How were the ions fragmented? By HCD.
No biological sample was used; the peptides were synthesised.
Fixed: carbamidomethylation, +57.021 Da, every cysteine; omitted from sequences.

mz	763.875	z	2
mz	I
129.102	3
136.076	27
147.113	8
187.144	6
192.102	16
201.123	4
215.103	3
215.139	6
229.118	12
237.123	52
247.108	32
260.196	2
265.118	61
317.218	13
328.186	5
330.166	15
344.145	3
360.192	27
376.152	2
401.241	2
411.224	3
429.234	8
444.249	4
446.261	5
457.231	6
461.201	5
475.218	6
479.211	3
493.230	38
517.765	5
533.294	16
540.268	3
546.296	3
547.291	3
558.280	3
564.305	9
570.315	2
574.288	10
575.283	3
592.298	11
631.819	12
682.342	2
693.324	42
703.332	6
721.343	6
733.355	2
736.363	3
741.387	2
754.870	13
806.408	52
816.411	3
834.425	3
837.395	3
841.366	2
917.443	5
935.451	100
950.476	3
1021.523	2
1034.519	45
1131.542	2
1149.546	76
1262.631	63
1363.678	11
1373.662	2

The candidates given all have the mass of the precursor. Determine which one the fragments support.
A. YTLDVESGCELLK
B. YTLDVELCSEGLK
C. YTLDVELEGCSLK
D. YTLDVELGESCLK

Result: B, YTLDVELCSEGLK.

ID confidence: confident, 99%
Ions assigned:
147.11 y1
260.20 y2
317.22 y3
446.26 y4
533.29 y5
693.32 y6
806.41 y7
935.45 y8
1034.52 y9
517.77 y9++
1149.55 y10
1262.63 y11
631.82 y11++
1363.68 y12
682.34 y12++
265.12 b2
493.23 b4
592.30 b5
721.34 b6
834.43 b7
129.10 y1-H2O
429.23 y4-NH3
917.44 y8-H2O
1131.54 y10-H2O
247.11 b2-H2O
360.19 b3-H2O
475.22 b4-H2O
574.29 b5-H2O
703.33 b6-H2O
816.41 b7-H2O
237.12 a2
564.31 a5
754.87 precursor-H2O++
187.14 int TL-CO
201.12 int LD-CO
215.10 int DV
215.14 int TL
229.12 int LD
328.19 int LDV
330.17 int TLD
344.15 int DVE
457.23 int LDVE
136.08 imm Y